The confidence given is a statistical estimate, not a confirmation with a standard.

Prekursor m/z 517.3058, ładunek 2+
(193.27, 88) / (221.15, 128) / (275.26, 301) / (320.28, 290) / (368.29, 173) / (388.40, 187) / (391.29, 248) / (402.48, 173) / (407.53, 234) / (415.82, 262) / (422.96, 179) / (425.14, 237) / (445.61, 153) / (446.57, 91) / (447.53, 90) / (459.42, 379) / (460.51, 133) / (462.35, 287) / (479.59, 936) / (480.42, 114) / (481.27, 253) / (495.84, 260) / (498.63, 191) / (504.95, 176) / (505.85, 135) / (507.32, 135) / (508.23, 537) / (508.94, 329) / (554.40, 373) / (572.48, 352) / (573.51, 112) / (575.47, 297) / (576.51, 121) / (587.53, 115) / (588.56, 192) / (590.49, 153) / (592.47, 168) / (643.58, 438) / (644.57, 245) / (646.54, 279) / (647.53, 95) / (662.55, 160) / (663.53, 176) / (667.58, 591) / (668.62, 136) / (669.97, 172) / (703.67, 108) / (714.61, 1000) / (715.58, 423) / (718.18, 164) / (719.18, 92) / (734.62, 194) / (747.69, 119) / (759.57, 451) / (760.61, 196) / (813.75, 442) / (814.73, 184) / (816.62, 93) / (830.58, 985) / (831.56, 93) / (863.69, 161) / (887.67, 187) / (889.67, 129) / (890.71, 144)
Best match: GYVAALALGAK [0.99]
Mods: none
Elemental formula: C48H80N12O13
Theoretical neutral mass: 1032.5968 Da
Share of listed intensity explained: 48%
Observed mass: 1032.597 Da
Matched peaks:
* 193.27 = a2
* 221.15 = b2
* 275.26 = y3
* 320.28 = b3
* 388.40 = y4
* 391.29 = b4
* 407.53 = y9++
* 459.42 = y5
* 460.51 = y5 isotope
* 462.35 = b5
* 508.23 = precursor-H2O++
* 572.48 = y6
* 573.51 = y6 isotope
* 575.47 = b6
* 576.51 = b6 isotope
* 643.58 = y7
* 644.57 = y7 isotope
* 646.54 = b7
* 647.53 = b7 isotope
* 714.61 = y8
* 715.58 = y8 isotope
* 759.57 = b8
* 760.61 = b8 isotope
* 813.75 = y9
* 814.73 = y9 isotope
* 816.62 = b9
* 887.67 = b10

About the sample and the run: The sample comes from Selaginella moellendorffii. Recorded for this sample: run type: fraction series; material: green tissue; extract: native protein extract, size exclusion chromatography; fraction: SEC fraction 23. Peptides were produced with trypsin as the protease. Measurements were performed with Orbitrap Fusion Lumos as the instrument. Low-resolution MS/MS; allow 0.5 m/z on fragment masses.